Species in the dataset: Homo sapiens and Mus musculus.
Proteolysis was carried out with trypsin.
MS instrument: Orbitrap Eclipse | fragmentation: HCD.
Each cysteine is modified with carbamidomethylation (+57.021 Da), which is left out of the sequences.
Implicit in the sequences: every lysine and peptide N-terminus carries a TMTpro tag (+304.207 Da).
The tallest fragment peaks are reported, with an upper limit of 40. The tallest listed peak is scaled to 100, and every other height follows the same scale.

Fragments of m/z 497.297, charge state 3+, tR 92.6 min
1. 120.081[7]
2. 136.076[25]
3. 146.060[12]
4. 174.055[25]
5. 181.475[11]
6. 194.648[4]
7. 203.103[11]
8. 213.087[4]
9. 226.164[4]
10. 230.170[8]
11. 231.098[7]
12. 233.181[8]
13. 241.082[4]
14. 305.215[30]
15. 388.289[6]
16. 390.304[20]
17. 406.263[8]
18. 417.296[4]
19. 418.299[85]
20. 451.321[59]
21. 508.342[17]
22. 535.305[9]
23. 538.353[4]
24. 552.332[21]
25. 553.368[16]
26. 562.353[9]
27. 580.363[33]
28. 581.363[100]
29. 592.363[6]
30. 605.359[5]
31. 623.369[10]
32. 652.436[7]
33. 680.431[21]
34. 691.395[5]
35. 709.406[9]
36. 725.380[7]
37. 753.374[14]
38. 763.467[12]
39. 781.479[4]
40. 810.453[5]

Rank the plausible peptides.
LYVTEEK
Certainty: 99%
Could also be: nothing close

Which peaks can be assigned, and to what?
y1	451.32
y1^2+	226.16
y2	580.36
y3	709.41
y4	810.45
b1	418.30
b2	581.36
b3	680.43
b4	781.48
y2-H2O	562.35
y3-H2O	691.40
b4-H2O	763.47
a1	390.30
a2	553.37
a3	652.44
internal TE-CO	203.10
internal TE-H2O	213.09
internal TE	231.10
imm. Y	136.08
cleaved tag	305.22

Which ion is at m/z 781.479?
The peak at m/z 781.479 is assigned to b4, which represents the first 4 residues (LYVT), charge 1+.

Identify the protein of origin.
Myosin phosphatase Rho-interacting protein (Mprip, Q5SWZ5, Mus musculus), residues 1230 to 1236.

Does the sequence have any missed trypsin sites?
There are none.

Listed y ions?
y1, y2, y3 and y4.